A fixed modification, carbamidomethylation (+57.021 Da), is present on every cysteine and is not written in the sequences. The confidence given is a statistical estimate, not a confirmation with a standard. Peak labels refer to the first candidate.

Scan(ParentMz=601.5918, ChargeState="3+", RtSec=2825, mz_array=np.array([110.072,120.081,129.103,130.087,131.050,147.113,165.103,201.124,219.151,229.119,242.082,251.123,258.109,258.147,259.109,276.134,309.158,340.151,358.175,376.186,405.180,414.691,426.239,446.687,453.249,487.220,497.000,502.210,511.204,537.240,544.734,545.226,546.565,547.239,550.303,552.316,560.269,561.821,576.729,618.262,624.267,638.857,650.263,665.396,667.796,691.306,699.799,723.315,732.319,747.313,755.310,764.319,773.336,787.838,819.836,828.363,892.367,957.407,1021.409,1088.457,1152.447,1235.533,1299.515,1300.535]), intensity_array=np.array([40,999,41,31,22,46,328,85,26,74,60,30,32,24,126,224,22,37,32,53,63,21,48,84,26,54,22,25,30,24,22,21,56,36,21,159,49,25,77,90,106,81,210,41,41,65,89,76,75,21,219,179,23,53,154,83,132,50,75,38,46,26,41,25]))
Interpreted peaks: imm. F = 120.081, b2 = 276.134, y6 = 755.310, y10^2+ = 650.263, b12^2+ = 764.319, b13-H2O^2+ = 819.836, y7 = 892.367, b2-NH3 = 259.109, y5 = 624.267, y10-CH4SO^2+ = 618.262, y11^2+ = 699.799, internal EV-CO = 201.124, y7^2+ = 446.687, y7-CH4SO = 828.363, y9^2+ = 576.729, y8 = 1021.409, internal EV = 229.119, y6-CH4SO = 691.306, b3 = 405.180, b4-NH3 = 487.220, internal EVF = 376.186, y8-CH4SO = 957.407, y5-CH4SO = 560.269, y1 = 147.113, y9 = 1152.447, y11-CH4SO^2+ = 667.796, y10 = 1299.515, y1-H2O = 129.103, imm. H = 110.072, y9-CH4SO = 1088.457, internal QE = 258.109, internal EVF-H2O = 358.175, y1-NH3 = 130.087, y8^2+ = 511.204, y8-H2O^2+ = 502.210, y2-H2O = 258.147, y4 = 537.240, y9-CH4SO^2+ = 544.734, y7-CH4SO^2+ = 414.691
Proposed peptide: FQEVFMEHMSNM[+15.9949]EK (prob. 99%)
Modifications: oxidation on M12; Chemical formula: C77H115N19O25S3; Precursor mass error: +3.4 ppm; From protein: Macrophage scavenger receptor types I and II (MSR1, P21757); Protein positions: 110-123; Measured neutral mass: 1801.754 Da

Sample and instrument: Species: Homo sapiens. Enzyme used for proteolysis: trypsin. For these spectra the fragmentation method was HCD.